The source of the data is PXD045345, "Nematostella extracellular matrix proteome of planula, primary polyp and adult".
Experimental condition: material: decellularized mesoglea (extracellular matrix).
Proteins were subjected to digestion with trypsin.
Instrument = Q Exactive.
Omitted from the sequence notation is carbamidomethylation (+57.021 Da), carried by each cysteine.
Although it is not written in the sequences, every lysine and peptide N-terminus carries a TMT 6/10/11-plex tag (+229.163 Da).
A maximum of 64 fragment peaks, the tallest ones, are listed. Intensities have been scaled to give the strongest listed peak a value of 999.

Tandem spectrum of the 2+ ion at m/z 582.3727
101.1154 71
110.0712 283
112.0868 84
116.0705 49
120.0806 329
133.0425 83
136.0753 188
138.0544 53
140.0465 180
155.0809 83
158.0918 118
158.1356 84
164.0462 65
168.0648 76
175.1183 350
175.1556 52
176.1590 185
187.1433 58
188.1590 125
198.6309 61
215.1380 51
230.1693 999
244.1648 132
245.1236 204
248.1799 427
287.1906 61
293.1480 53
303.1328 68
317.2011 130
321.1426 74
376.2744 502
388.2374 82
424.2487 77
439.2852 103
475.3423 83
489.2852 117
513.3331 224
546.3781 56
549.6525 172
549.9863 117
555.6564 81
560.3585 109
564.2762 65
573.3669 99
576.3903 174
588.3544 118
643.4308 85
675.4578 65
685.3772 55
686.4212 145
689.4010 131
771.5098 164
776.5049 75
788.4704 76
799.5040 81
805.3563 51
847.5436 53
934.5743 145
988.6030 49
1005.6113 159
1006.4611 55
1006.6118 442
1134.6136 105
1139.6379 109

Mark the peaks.
376.2744 [y1], 475.3423 [y2], 576.3903 [y3], 675.4578 [y4], 776.5049 [y5], 847.5436 [y6], 317.2011 [b1], 388.2374 [b2], 489.2852 [b3], 588.3544 [b4], 689.4010 [b5], 788.4704 [b6], 560.3585 [a4], 573.3669 [parent-H2O++], 230.1693 [whole tag]

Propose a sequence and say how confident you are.
SATVTVK
Assignment confidence: 99%

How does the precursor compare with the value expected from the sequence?
Computed m/z 582.3736, giving -1.6 ppm error.

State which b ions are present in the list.
b1, b2, b3, b4, b5 and b6.

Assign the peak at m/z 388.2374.
m/z 388.2374 is labelled b2, which refers to the first 2 residues (SA), charge 1+.

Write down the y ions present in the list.
y1, y2, y3, y4, y5 and y6.